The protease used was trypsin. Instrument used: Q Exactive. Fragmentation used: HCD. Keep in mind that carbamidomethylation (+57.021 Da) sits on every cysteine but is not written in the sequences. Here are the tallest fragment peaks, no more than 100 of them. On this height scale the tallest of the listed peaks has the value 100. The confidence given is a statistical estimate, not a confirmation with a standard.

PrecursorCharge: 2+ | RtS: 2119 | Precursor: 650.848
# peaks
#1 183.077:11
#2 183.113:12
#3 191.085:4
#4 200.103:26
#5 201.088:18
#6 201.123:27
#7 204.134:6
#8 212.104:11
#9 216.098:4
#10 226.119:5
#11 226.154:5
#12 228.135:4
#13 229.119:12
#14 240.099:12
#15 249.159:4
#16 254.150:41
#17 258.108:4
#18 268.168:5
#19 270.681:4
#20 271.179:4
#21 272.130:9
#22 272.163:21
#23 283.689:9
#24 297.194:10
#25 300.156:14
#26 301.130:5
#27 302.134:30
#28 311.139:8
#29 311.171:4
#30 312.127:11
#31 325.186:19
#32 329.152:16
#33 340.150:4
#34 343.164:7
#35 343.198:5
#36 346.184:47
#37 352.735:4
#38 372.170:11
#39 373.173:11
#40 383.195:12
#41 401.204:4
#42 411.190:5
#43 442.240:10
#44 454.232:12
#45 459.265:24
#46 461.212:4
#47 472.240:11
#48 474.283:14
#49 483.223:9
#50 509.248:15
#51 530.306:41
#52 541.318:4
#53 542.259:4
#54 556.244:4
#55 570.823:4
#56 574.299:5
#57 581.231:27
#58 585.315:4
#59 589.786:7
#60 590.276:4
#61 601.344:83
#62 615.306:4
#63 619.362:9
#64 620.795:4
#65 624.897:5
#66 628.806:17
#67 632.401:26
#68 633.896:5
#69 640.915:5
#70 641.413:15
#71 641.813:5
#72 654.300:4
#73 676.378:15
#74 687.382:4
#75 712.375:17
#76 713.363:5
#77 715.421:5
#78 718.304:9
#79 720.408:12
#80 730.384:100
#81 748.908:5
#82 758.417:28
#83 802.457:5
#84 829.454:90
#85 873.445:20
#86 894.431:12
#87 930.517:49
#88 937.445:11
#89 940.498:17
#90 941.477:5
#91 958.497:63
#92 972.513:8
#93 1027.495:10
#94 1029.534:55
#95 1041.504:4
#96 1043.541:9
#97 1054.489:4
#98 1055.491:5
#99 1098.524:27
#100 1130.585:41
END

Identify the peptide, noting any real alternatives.
AVTAEVEAALGNR, 99%

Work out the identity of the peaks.
346.184 (y3) | 459.265 (y4) | 530.306 (y5) | 601.344 (y6) | 730.384 (y7) | 829.454 (y8) | 958.497 (y9) | 1029.534 (y10) | 1130.585 (y11) | 272.163 (b3) | 343.198 (b4) | 472.240 (b5) | 442.240 (y4-NH3) | 712.375 (y7-H2O) | 713.363 (y7-NH3) | 941.477 (y9-NH3) | 254.150 (b3-H2O) | 325.186 (b4-H2O) | 454.232 (b5-H2O) | 183.077 (AE-H2O internal) | 183.113 (VT-H2O internal) | 201.088 (AE internal) | 201.123 (VT internal) | 229.119 (EV internal) | 300.156 (AEV internal) | 302.134 (TAE internal) | 401.204 (VTAE internal)

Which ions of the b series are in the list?
b3, b4 and b5.

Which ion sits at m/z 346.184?
m/z 346.184 is labelled y3, which refers to the last 3 residues (GNR), charge 1+.

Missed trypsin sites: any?
No site was missed.